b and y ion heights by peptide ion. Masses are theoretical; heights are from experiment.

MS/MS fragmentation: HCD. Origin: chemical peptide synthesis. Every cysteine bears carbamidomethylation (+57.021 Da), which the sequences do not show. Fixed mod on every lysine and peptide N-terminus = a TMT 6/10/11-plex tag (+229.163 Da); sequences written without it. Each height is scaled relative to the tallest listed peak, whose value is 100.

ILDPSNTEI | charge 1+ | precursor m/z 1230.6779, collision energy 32
```text
• 343.254 19.0 (b1)
• 456.338 14.0 (b2)
• 571.365 100.0 (b3)
• 660.320 5.0 (y6)
• 668.418 1.0 (b4)
• 755.450 3.0 (b5)
• 869.493 6.0 (b6)
• 970.541 3.0 (b7)
• 1099.583 5.0 (b8)
```

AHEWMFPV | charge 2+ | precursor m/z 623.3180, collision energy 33
```text
• 215.139 100.0 (y2)
• 301.207 2.0 (b1)
• 362.207 13.0 (y3)
• 377.198 64.0 (b4 2+)
• 438.266 7.0 (b2)
• 442.718 35.0 (b5 2+)
• 516.252 6.0 (b6 2+)
• 564.779 2.0 (b7 2+)
• 567.309 24.0 (b3)
• 753.388 21.0 (b4)
• 884.429 36.0 (b5)
• 1031.497 23.0 (b6)
```

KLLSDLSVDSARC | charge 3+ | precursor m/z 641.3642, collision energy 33
```text
• 179.048 24.0 (y1)
• 294.218 15.0 (b1 2+)
• 335.150 4.0 (y2)
• 350.760 29.0 (b2 2+)
• 406.187 3.0 (y3)
• 407.302 36.0 (b3 2+)
• 450.818 12.0 (b4 2+)
• 493.219 61.0 (y4)
• 508.331 100.0 (b5 2+)
• 564.873 21.0 (b6 2+)
• 587.428 4.0 (b1)
• 608.246 13.0 (y5)
• 608.389 21.0 (b7 2+)
• 657.924 6.0 (b8 2+)
• 707.314 9.0 (y6)
• 715.437 38.0 (b9 2+)
• 758.953 4.0 (b10 2+)
• 907.430 20.0 (y8)
• 1109.489 9.0 (y10)
```

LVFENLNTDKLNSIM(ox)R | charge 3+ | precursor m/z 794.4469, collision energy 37
```text
• 175.119 57.1 (y1)
• 343.254 100.0 (b1)
• 442.323 78.6 (b2)
• 553.831 21.4 (y7 2+)
• 589.391 35.7 (b3)
• 718.434 50.0 (b4)
• 816.972 21.4 (b10 2+)
• 832.477 57.1 (b5)
• 873.514 21.4 (b11 2+)
• 930.535 21.4 (b12 2+)
• 945.561 21.4 (b6)
• 974.051 21.4 (b13 2+)
• 1030.593 7.1 (b14 2+)
• 1059.604 14.3 (b7)
• 1275.678 28.6 (b9)
```

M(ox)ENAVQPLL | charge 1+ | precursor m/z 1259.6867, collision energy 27
```text
• 245.186 2.0 (y2)
• 342.239 3.0 (y3)
• 377.206 3.0 (b1)
• 470.297 3.0 (y4)
• 506.248 6.0 (b2)
• 620.291 6.0 (b3)
• 691.328 17.0 (b4)
• 790.397 49.0 (b5)
• 918.455 100.0 (b6)
• 1015.508 2.0 (b7)
• 1128.592 15.0 (b8)
```

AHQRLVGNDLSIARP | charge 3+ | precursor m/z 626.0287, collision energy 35
```text
• 116.071 10.0 (y1)
• 301.207 10.0 (b1)
• 361.717 20.0 (b4 2+)
• 438.266 10.0 (b2)
• 543.325 10.0 (y5)
• 553.325 10.0 (b8 2+)
• 610.839 100.0 (b9 2+)
• 656.409 50.0 (y6)
• 667.381 20.0 (b10 2+)
• 710.897 50.0 (b11 2+)
• 767.439 10.0 (b12 2+)
• 788.439 10.0 (y14 2+)
• 802.957 20.0 (b13 2+)
• 942.500 30.0 (y9)
• 1041.569 10.0 (y10)
```

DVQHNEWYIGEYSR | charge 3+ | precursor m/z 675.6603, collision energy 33
```text
• 175.119 8.0 (y1)
• 262.151 2.0 (y2)
• 345.197 9.0 (b1)
• 355.195 34.0 (b4 2+)
• 412.217 68.0 (b5 2+)
• 425.214 13.0 (y3)
• 444.266 13.0 (b2)
• 476.738 100.0 (b6 2+)
• 554.257 4.0 (y4)
• 569.778 28.0 (b7 2+)
• 572.324 71.0 (b3)
• 611.278 54.0 (y5)
• 651.309 16.0 (b8 2+)
• 707.851 2.0 (b9 2+)
• 709.383 14.0 (b4)
• 724.362 45.0 (y6)
• 727.328 3.0 (y11 2+)
• 800.883 1.0 (b11 2+)
• 823.426 3.0 (b5)
• 887.426 46.0 (y7)
• 952.469 4.0 (b6)
• 1073.505 24.0 (y8)
• 1202.548 11.0 (y9)
• 1316.591 6.0 (y10)
```

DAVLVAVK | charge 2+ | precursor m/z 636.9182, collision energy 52
```text
• 345.197 100.0 (b1)
• 376.276 24.0 (y1)
• 416.234 96.0 (b2)
• 475.344 10.0 (y2)
• 515.303 75.0 (b3)
• 546.381 9.0 (y3)
• 628.387 37.0 (b4)
• 645.450 4.0 (y4)
• 727.455 9.0 (b5)
• 758.534 1.0 (y5)
• 798.492 2.0 (b6)
```